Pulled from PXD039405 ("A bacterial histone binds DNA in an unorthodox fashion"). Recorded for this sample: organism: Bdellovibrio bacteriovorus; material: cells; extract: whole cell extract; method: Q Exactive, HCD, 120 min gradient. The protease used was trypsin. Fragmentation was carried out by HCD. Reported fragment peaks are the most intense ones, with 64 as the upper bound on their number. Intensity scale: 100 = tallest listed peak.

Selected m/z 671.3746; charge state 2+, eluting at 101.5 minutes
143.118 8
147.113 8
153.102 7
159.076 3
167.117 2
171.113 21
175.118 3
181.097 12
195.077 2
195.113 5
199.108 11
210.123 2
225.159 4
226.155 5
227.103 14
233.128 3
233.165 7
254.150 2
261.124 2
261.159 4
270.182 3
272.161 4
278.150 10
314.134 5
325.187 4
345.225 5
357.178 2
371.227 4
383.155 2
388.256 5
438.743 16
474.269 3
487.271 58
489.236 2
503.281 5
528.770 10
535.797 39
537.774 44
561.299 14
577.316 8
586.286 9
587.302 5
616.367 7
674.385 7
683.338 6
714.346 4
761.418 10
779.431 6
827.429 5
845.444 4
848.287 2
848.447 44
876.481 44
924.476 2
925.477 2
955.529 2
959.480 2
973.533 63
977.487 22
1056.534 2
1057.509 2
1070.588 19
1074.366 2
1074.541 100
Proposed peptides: {"LGTPPPYLDQLK": "99%"}
Modified residues: none | Elemental formula: C63H100N14O18 | Precursor error: +0.5 ppm | Intensity explained: 54% | Cleavages seen: 9 of 11 | From protein: YkuD domain-containing protein (B9G79_01655, A0A1Z3N4G4) | Observed mass: 1340.735 Da | Order taken from the database: L1-G2, Q10-L11
Peaks accounted for:
143.118 8 a2
147.113 8 y1
153.102 7 b2-H2O
159.076 3 int GT
167.117 2 int PP-CO
171.113 21 b2
175.118 3 unassigned
181.097 12 int TP-H2O
195.077 2 unassigned
195.113 5 int PP
199.108 11 int TP
210.123 2 unassigned
225.159 4 unassigned
226.155 5 unassigned
227.103 14 unassigned
233.128 3 int PY-CO
233.165 7 unassigned
254.150 2 b3-H2O
261.124 2 int PY
261.159 4 unassigned
270.182 3 unassigned
272.161 4 b3
278.150 10 unassigned
314.134 5 unassigned
325.187 4 unassigned
345.225 5 unassigned
357.178 2 int LDQ
371.227 4 y3-NH3
383.155 2 unassigned
388.256 5 y3
438.743 16 y7^2
474.269 3 unassigned
487.271 58 y8^2
489.236 2 int PYLD
503.281 5 y4
528.770 10 unassigned
535.797 39 y9^2
537.774 44 unassigned
561.299 14 unassigned
577.316 8 y10-H2O^2
586.286 9 int PPYLD
587.302 5 unassigned
616.367 7 y5
674.385 7 unassigned
683.338 6 int PPPYLD
714.346 4 int PPYLDQ
761.418 10 y6-H2O
779.431 6 y6
827.429 5 unassigned
845.444 4 unassigned
848.287 2 unassigned
848.447 44 unassigned
876.481 44 y7
924.476 2 unassigned
925.477 2 unassigned
955.529 2 y8-H2O
959.480 2 unassigned
973.533 63 y8
977.487 22 unassigned
1056.534 2 unassigned
1057.509 2 unassigned
1070.588 19 y9
1074.366 2 unassigned
1074.541 100 unassigned